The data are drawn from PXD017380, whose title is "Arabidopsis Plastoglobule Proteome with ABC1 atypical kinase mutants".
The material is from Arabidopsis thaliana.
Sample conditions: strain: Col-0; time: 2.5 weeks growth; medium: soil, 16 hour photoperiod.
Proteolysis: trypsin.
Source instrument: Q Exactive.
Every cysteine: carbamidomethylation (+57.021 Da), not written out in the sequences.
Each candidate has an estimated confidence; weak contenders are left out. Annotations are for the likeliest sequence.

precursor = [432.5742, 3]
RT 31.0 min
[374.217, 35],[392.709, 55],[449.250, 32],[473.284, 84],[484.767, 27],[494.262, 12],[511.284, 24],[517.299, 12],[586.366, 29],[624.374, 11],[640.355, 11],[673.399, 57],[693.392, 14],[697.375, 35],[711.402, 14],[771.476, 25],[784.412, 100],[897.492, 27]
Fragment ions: 640.355 y6+, 697.375 y7+ +G, 784.412 y8+ +S, 392.709 y8++, 897.492 y9+ +L, 449.250 y9++, 484.767 y10++ +A
Top candidate: DIVALSGGHTLGR
Estimated probability: 90%
Also possible: none
Monoisotopic mass: 1294.6993 Da
Share of listed intensity explained: 47%
Stretches of unproven order: D1-V3, G8-R13